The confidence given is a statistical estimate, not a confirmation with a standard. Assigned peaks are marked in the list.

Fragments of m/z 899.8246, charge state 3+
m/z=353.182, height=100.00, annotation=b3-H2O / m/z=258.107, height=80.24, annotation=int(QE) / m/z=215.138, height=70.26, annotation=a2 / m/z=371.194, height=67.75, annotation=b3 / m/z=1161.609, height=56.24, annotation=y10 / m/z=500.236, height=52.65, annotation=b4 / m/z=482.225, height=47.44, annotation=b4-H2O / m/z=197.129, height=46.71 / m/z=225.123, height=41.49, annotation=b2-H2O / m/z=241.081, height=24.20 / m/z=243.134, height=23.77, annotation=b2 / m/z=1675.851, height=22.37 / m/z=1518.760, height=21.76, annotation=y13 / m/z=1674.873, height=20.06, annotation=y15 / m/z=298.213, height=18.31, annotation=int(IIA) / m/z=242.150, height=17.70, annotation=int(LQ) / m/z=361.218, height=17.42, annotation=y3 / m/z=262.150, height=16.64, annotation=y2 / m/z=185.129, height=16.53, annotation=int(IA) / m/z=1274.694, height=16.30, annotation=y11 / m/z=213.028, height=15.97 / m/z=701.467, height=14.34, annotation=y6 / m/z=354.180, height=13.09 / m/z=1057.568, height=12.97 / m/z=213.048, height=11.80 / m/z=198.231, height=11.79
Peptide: ELQEIIAILGVDELSEEDKIVVSR (highly likely, 90%)
Mods: none
Chemical formula: C118H201N29O42
Error: +1.3 ppm
Intensity explained: 81%
Cleavages seen: 10 of 23
Residues the ladder does not order: E1-L2, I5-L9, G10-V11, D12-E13, S15-D18, K19-V21, S23-R24

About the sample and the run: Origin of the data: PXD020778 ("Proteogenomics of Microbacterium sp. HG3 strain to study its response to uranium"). Taxon: Microbacterium sp. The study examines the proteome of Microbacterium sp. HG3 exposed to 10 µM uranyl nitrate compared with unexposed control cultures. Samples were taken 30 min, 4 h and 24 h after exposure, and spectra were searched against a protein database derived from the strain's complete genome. Sample conditions: strain: HG3. Digest: trypsin. The mass spectrometer was Q Exactive HF.